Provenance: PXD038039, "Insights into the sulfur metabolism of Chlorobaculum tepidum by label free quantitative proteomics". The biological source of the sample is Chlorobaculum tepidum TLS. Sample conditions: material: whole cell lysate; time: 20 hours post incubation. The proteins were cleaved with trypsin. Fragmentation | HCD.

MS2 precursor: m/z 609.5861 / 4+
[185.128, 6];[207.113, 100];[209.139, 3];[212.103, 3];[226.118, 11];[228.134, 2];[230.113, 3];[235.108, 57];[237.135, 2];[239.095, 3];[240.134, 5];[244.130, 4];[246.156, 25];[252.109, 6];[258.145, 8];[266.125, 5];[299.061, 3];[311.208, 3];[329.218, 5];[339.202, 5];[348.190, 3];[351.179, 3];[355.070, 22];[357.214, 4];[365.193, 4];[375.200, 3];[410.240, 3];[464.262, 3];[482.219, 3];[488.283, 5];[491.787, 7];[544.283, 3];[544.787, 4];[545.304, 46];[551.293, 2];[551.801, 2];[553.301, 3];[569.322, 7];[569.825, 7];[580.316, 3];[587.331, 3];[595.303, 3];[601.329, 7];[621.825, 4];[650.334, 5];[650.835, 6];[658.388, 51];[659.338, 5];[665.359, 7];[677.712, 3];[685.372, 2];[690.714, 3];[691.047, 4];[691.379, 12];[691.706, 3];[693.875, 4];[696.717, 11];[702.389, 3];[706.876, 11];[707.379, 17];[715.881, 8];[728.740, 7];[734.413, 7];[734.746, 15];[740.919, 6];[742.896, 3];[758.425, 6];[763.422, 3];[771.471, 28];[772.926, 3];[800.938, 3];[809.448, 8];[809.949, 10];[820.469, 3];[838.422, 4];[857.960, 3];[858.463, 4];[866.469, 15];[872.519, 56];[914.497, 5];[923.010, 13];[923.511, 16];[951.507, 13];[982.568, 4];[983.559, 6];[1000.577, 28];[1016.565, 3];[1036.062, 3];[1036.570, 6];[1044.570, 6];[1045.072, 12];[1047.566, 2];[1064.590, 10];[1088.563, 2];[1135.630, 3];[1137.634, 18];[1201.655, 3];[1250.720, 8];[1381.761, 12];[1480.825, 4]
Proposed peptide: YALGSVLNHVMLHQTIIGLEAR
Estimated probability: 0.99
Could also be: nothing close
Modifications: none
Chemical formula: C109H179N31O30S
Calculated mass: 2434.3155 Da
Bonds covered: 18 of 21
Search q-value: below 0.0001
Protein match: Tryptophan synthase beta chain (trpB-2, Q8KFX8)
Protein positions: 226-247
Organism: Chlorobaculum tepidum
Labelled peaks: 207.113 a2+, 235.108 b2+, 872.519 y8+, 658.388 y6+, 545.304 y5+, 1000.577 y9+, 771.471 y7+, 246.156 y2+, 1137.634 y10+, 923.511 y16++ M+1, 734.746 y20+++ M+1, 866.469 y15++, 923.010 y16++, 1045.072 y19++ M+1, 1381.761 y12+, 691.379 y12++, 696.717 y19+++, 226.118 int GSV-H2O, 809.949 y14++ M+1, 258.145 int LGS, 809.448 y14++, 1250.720 y11+, 569.825 y10++ M+1, 734.413 y20+++, 491.787 y9-H2O++, 569.322 y10++, 1044.570 y19++, 185.128 int AL, 983.559 y9-NH3+, 740.919 y13++, 252.109 int NH, 1036.570 y19-NH3++ M+1, 914.497 y16-NH3++, 266.125 int HQ, 488.283 y4+, 240.134 int LGS-H2O, 357.214 int LGSV, 858.463 y15-NH3++ M+1, 1480.825 y13+, 244.130 int GSV, 365.193 int LNH, 982.568 y9-H2O+, 351.179 int NHV, 212.103 int QT-H2O, 800.938 y14-NH3++, 857.960 y15-NH3++, 464.262 int VLNH, 1036.062 y19-NH3++, 209.139 int HV-CO, 677.712 y18+++, 482.219 int NHVM, 375.200 y3+, 230.113 int QT, 348.190 b3+, 237.135 int HV, 228.134 int LN